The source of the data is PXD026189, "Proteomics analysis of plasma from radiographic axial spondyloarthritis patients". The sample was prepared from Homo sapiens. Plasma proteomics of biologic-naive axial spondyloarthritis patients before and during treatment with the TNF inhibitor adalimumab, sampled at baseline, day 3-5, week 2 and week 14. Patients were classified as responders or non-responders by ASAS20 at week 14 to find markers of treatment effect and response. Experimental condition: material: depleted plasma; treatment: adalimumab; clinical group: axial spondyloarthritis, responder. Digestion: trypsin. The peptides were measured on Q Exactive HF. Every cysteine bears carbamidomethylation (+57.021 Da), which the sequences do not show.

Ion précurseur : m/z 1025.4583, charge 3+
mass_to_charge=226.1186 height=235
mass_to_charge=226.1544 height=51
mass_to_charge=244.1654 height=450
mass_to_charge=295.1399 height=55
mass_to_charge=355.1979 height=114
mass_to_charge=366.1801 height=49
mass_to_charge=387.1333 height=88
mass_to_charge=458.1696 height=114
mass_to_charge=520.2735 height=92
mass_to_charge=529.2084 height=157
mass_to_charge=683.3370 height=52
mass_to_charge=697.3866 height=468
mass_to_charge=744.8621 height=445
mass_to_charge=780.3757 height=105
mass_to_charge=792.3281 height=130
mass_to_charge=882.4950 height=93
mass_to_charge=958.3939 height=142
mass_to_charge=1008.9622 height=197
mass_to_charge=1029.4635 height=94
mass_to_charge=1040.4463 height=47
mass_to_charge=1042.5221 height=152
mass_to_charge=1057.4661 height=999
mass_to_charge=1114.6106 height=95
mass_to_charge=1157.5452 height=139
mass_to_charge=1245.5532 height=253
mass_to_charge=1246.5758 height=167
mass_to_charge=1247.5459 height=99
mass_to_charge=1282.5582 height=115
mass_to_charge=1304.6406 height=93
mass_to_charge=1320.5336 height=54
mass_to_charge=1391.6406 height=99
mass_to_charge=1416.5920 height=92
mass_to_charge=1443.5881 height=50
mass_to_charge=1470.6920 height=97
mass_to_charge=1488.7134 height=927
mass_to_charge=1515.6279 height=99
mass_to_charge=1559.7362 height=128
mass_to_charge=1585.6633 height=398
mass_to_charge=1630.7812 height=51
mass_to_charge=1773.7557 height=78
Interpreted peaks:
y2: 244.1654
y6: 697.3866
y8: 882.4950
y9: 1042.5221
y10: 1157.5452
y11: 1304.6406
y12: 1391.6406
y13: 1488.7134
y13++: 744.8621
y14: 1559.7362
y14++: 780.3757
y15: 1630.7812
y18++: 1008.9622
y24++: 1416.5920
b4: 520.2735
b5: 683.3370
b7: 958.3939
b8: 1057.4661
b11: 1443.5881
b13: 1585.6633
y2-H2O: 226.1544
y3-H2O: 355.1979
y13-H2O: 1470.6920
b8-NH3: 1040.4463
a8: 1029.4635
internal PQ: 226.1186
internal PQ(+0.98)C: 387.1333
internal PQ(+0.98)CA: 458.1696
internal PQ(+0.98)CAA: 529.2084
Peptide candidates: {"KLYDYCDVPQ(+0.98)CAAPSFDCGKPQVEPK isolated at M+1": 0.90}
Modifications: deamidation on Q10 | Theoretical neutral mass: 3072.3667 Da | Matched intensity: 84% | Protein: Plasminogen (PLG, P00747) | Organism: Homo sapiens | Neutral mass: 3073.353 Da (M+1 peak) | Stretches of unproven order: K1-L2, Y3-D4, C6-D7, P9-C11, G19-K20, P21-E24, P25-K26